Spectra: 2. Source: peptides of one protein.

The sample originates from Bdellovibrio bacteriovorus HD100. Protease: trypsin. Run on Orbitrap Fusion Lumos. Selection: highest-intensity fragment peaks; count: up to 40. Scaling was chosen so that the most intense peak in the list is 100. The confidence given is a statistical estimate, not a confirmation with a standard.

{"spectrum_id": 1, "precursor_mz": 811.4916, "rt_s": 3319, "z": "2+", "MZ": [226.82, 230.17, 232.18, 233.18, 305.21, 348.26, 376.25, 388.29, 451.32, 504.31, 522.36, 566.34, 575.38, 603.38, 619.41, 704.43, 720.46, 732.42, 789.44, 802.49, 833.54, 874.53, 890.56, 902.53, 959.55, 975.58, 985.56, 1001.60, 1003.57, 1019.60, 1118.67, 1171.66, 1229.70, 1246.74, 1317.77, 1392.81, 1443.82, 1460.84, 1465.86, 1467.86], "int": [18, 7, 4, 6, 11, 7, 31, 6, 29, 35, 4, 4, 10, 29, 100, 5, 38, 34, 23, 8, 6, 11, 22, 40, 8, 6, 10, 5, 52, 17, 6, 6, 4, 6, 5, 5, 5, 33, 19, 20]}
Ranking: {"[TMTpro]-AQVEGLTPAK[TMTpro]": "high"}
Peak assignments: y1 451.32, y2 522.36, y3 619.41, y4 720.46, y5 833.54, y6 890.56, y7 1019.60, y8 1118.67, y9 1246.74, b1 376.25, b2 504.31, b3 603.38, b4 732.42, b5 789.44, b6 902.53, b7 1003.57, b9 1171.66, y7-H2O 1001.60, y9-NH3 1229.70, b7-H2O 985.56, a1 348.26, a3 575.38, a4 704.43, a6 874.53, a7 975.58, precursor-H2O 2+ 802.49, tag ion 305.21

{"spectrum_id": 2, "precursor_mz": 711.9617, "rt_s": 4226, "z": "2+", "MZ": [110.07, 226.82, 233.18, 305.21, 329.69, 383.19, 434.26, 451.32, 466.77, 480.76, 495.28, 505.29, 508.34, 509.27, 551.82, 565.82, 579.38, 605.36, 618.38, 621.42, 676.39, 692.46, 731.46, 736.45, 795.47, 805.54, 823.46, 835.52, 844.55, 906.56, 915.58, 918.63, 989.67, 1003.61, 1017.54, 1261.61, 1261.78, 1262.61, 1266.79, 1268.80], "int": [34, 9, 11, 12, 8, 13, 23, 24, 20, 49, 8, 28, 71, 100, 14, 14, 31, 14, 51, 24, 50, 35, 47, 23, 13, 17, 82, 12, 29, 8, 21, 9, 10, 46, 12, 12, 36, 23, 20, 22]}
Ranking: {"[TMTpro]-EALILAGK[TMTpro]": "high"}
Peak assignments: y1 451.32, y2 508.34, y3 579.38, y4 692.46, y5 805.54, y6 918.63, y7 989.67, b1 434.26, b2 505.29, b3 618.38, b4 731.46, b5 844.55, b6 915.58, tag ion 305.21
Probably mixed in: [TMTpro]-QATAFHGIPAVDLGK[TMTpro] [z=3] - b3 605.36, y3 621.42, b4 676.39, y4 736.45, b5 823.46, y5 835.52, y6 906.56, y7 1003.61, b7 1017.54

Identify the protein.
Efflux transporter (nolG, Q6MIU0).

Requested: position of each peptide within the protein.
AQVEGLTPAK (746-755), EALILAGK (959-966).

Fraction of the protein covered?
A total of 18 of 1070 residues (2%).